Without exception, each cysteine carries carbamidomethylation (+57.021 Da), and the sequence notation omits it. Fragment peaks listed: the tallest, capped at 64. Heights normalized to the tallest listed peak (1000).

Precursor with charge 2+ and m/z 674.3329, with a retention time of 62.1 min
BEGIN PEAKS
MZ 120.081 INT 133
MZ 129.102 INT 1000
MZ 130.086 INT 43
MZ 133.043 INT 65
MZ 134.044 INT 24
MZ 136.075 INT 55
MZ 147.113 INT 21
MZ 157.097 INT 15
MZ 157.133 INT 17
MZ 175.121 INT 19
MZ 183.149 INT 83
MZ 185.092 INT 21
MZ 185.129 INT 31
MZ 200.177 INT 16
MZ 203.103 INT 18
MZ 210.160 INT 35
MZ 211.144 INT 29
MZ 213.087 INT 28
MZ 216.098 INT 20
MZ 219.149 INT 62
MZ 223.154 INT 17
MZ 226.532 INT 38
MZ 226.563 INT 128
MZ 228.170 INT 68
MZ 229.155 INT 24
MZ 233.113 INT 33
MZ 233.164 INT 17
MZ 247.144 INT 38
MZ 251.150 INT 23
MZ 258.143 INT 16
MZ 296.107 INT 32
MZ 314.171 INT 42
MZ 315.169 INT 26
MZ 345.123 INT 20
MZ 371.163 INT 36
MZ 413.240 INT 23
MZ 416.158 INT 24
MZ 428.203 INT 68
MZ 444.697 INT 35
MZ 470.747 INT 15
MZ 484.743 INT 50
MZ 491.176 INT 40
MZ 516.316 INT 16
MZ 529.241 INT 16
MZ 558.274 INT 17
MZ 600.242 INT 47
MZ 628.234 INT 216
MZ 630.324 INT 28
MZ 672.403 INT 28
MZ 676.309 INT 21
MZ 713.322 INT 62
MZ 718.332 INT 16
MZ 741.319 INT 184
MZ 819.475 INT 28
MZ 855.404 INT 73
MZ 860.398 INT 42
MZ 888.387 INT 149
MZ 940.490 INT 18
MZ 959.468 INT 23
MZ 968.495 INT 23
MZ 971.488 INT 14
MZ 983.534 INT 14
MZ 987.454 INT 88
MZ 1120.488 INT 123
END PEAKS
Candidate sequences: {"KVPDYDHIFVD": 0.80, "KVPDYDHLFVD": 0.15}
I/L variants: identical fragment masses.
Annotated peaks, taking the likeliest candidate: 628.23: internal PDYDH, 741.32: internal PDYDHI, 120.08: Imm-F, 1120.49: y_9, 855.40: b_7, 428.20: b_7 2+, 228.17: b_2, 136.08: Imm-Y, 484.74: b_8 2+, 491.18: internal PDYD, 210.16: b_2-H2O, 233.11: y_2, 211.14: b_2-NH3, 630.32: y_5, 416.16: internal YDH, 134.04: y_1, 968.50: b_8, 940.49: a_8, 558.27: b_9 2+, 529.24: internal YDHI, 200.18: a_2, 718.33: b_6

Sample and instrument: The sample is from Fervidobacterium changbaicum. Conditions of this sample: strain: CBS-1; genome: CP026721. The peptides result from digestion with trypsin. MS/MS acquired on Orbitrap Exploris 480.